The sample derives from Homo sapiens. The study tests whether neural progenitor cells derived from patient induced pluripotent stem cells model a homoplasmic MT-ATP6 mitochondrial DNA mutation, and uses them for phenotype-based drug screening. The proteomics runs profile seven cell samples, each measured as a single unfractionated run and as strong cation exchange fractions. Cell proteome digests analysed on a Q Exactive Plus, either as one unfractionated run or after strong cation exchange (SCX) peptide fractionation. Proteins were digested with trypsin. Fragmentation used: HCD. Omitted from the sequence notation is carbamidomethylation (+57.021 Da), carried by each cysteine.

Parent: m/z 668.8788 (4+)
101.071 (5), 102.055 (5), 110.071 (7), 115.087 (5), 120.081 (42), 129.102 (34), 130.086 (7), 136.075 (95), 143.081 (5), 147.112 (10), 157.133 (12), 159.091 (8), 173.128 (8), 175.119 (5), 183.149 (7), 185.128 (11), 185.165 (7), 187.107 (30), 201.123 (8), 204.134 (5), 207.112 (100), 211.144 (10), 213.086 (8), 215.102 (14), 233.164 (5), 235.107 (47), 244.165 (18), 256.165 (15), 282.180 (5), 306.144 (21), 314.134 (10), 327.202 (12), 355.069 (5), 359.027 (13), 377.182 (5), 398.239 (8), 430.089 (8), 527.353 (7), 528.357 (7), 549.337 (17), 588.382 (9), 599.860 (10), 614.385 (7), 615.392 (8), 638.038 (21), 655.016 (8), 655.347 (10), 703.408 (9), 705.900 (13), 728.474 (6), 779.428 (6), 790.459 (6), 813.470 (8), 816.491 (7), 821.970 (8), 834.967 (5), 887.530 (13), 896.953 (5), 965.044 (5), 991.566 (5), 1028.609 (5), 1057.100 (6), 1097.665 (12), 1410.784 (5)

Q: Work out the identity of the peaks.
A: 207.112 [a2], 136.075 [Imm-Y], 235.107 [b2], 120.081 [Imm-F], 129.102 [y1-H2O], 306.144 [b3], 549.337 [y10^2+], 256.165 [AAL internal], 887.530 [y8], 705.900 [y13^2+], 157.133 [AL-CO internal], 327.202 [AALA internal], 1097.665 [y10], 185.128 [AL internal], 211.144 [PL internal], 147.112 [y1], 314.134 [PDT internal], 599.860 [y11^2+], 588.382 [y5], 703.408 [y6], 813.470 [y23^3+], 213.086 [PD internal], 816.491 [y7], 130.086 [y1-NH3], 183.149 [PL-CO internal], 779.428 [y14^2+], 377.182 [b4], 282.180 [PLA internal], 143.081 [AA internal], 115.087 [AA-CO internal], 1410.784 [y13], 102.055 [Imm-E]

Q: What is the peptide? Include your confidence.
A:
#1 AYAALAALEKLFPDTPLALDANKKK (99%)

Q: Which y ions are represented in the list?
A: y1, y5, y6, y7, y8, y10, y11, y13, y14 and y23.

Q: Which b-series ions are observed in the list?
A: b2, b3 and b4.

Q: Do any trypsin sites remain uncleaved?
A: Missed after K10, K23 and K24; count 3.

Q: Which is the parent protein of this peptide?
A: Interleukin enhancer-binding factor 3 (ILF3, Q12906), residues 578 to 602.